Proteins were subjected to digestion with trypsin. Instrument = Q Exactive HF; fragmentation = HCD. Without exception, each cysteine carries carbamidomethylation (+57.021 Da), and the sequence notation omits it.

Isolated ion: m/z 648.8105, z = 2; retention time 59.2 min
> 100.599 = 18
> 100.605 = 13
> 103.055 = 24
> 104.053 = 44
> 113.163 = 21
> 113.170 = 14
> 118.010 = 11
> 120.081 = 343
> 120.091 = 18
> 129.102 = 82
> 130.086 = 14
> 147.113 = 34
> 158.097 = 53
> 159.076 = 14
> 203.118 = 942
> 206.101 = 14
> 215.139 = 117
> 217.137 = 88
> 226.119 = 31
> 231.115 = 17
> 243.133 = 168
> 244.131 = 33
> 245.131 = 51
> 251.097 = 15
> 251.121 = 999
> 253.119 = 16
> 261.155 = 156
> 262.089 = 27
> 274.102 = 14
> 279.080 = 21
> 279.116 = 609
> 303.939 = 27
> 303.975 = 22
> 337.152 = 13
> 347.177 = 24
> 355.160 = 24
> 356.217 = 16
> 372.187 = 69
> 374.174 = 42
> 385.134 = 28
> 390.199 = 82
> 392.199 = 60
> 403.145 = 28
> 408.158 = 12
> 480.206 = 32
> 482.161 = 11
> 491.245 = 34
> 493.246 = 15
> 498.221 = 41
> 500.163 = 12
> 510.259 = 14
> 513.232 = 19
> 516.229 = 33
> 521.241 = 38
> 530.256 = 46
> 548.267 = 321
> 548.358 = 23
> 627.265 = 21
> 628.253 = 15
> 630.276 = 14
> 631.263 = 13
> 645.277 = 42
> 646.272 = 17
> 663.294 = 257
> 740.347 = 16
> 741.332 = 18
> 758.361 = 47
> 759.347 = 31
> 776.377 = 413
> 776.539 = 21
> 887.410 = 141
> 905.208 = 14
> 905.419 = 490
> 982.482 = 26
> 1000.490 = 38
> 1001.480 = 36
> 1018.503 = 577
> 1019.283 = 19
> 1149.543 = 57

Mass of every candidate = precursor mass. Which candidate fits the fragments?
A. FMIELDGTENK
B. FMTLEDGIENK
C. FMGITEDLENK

Final answer: A, FMIELDGTENK. How many b and y ions does each candidate match? 13 for A, 7 for B and 7 for C.

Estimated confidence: almost certain
Labelled peaks:
imm. M: 104.05
imm. F: 120.08
y1-H2O: 129.10
y1-NH3: 130.09
y1: 147.11
internal GT: 159.08
internal IE-CO: 215.14
internal MI-CO: 217.14
internal IE: 243.13
y2-NH3: 244.13
internal MI: 245.13
a2: 251.12
y2: 261.16
internal DGT: 274.10
b2: 279.12
internal IEL: 356.22
y3-H2O: 372.19
internal MIE: 374.17
y3: 390.20
b3: 392.20
internal DGTE: 403.15
y4: 491.25
a4: 493.25
b4: 521.24
y5-H2O: 530.26
y5: 548.27
y6-H2O: 645.28
y6-NH3: 646.27
y6: 663.29
y7-H2O: 758.36
y7-NH3: 759.35
y7: 776.38
y8-H2O: 887.41
y8: 905.42
y9-H2O: 1000.49
y9-NH3: 1001.48
y9: 1018.50
y10: 1149.54